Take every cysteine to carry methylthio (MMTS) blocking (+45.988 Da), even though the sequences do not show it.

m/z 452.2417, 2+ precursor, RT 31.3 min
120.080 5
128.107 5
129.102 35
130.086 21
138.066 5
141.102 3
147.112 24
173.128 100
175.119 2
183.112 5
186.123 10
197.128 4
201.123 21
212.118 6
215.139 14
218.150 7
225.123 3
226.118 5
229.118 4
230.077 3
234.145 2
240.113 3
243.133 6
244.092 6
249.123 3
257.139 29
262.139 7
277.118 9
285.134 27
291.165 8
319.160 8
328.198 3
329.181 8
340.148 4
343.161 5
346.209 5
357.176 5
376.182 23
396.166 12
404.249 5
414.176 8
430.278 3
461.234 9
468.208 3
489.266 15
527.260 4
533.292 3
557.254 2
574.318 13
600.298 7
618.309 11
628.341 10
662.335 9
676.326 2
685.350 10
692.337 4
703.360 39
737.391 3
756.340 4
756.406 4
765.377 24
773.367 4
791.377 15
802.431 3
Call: TVELDQAK
Reliability: secure
Other contenders: none close
Precursor error: -2.3 ppm
Explained intensity: 46%
Bond coverage: 7 of 7
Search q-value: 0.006
Precursor neutral mass: 902.469 Da
Labelled peaks: 129.10 [y1-H2O], 130.09 [y1-NH3], 147.11 [y1], 173.13 [a2], 183.11 [b2-H2O], 201.12 [b2], 218.15 [y2], 328.20 [y3-H2O], 329.18 [y3-NH3], 346.21 [y3], 357.18 [internal LDQ], 461.23 [y4], 574.32 [y5], 685.35 [y6-H2O], 703.36 [y6], 802.43 [y7]
Likely co-fragmented peptide: HFEIGGDK [z=2] - 262.14 [y2], 285.13 [b2], 319.16 [y3], 376.18 [y4], 414.18 [b3], 489.27 [y5], 527.26 [b4], 618.31 [y6], 765.38 [y7]

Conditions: The sample was obtained from Marchantia polymorpha. Digestion enzyme: trypsin. Recorded with HCD fragmentation (instrument: Orbitrap Exploris 480).